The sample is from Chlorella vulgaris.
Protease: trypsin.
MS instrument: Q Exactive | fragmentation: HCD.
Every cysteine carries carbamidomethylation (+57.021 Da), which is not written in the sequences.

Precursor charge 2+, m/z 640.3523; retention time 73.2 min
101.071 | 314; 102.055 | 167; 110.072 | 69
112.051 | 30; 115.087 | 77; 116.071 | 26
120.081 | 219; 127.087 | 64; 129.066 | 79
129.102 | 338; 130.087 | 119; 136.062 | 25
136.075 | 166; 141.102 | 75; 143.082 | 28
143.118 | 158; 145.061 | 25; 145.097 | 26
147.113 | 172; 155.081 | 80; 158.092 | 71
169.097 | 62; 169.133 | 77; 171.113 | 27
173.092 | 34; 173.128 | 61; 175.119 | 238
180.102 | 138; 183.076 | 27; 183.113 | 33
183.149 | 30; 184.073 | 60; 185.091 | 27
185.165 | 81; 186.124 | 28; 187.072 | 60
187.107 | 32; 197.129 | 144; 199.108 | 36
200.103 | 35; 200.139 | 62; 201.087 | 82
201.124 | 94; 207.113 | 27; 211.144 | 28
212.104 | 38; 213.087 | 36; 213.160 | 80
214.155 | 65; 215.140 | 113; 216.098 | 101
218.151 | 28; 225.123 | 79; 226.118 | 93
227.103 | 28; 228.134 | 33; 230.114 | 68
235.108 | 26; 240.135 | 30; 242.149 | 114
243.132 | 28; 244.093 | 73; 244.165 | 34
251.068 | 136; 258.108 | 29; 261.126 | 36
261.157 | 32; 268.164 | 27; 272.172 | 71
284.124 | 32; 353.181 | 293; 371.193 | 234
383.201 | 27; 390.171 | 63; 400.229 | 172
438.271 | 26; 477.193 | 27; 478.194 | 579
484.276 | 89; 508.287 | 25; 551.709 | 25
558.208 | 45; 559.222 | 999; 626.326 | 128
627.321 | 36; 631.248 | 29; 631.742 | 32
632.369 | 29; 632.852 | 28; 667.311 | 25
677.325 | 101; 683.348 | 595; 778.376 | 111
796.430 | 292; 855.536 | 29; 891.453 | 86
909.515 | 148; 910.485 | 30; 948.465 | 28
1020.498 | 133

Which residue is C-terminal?
Arginine, i.e. R.

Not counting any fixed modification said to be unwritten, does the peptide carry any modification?
No modification to report.

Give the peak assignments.
175.12 -> y1 +R | 400.23 -> y3 +PQ | 626.33 -> y5 +PE | 683.35 -> y6 +G | 796.43 -> y7 +I | 909.52 -> y8 +L | 243.13 -> b2 +EL | 371.19 -> b3 +Q | 484.28 -> b4 +L | 158.09 -> y1-NH3 | 383.20 -> y3-NH3 | 225.12 -> b2-H2O | 353.18 -> b3-H2O | 102.06 -> a1 | 215.14 -> a2 | 268.16 -> internal IGP | 284.12 -> internal GPE | 101.07 -> immonium Q

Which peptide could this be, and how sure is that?
ELQLIGPEPQR
Confidence: 99%

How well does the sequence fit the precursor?
The computed m/z is 640.3539; the error is therefore -2.5 ppm.